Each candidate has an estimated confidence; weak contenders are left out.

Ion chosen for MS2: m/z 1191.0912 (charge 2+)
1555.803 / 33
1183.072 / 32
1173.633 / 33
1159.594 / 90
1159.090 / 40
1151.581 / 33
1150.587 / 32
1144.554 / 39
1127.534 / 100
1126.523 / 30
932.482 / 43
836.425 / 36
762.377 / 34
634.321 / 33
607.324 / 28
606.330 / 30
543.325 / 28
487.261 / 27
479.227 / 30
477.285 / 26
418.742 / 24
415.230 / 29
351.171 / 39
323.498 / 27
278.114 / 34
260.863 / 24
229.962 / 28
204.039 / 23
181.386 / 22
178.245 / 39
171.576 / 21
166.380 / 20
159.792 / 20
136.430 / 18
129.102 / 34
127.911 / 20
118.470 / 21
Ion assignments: 351.171 y3, 479.227 y4, 607.324 y5, 836.425 y7, 634.321 b5, 762.377 b6, 932.482 b8, 1173.633 b10, 129.102 y1-H2O, 415.230 y4-CH4SO, 543.325 y5-CH4SO, 1144.554 y10-CH4SO, 1555.803 y14-CH4SO, 487.261 b4-H2O, 1159.090 p-CH4SO++, 1159.594 p-CH4SO++ isotope
Candidate: KVNYEQGIQLENETQKQM[Oxidation]GK
Conf.: good, 90%
Other candidates: n/a
Mods: oxidation on M18; Elemental formula: C100H165N29O36S; Theoretical neutral mass: 2380.1693 Da; Explained intensity: 49%; Cleavages seen: 8 of 19; Neutral mass: 2380.168 Da; Residues the ladder does not order: K1-E5, G7-I8, Q9-L10, E11-E13, T14-Q15, M18-K20

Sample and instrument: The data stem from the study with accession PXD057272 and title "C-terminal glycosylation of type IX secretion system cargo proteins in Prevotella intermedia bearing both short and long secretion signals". Taxonomy: Prevotella intermedia ATCC 25611 = DSM 20706. The sample: strain: ATCC 25611; medium: brain-heart infusion and tryptic soy broth with hemin, vitamin K and cysteine; time: 24 h growth. Enzyme: trypsin. Instrument of acquisition: Orbitrap Fusion Lumos.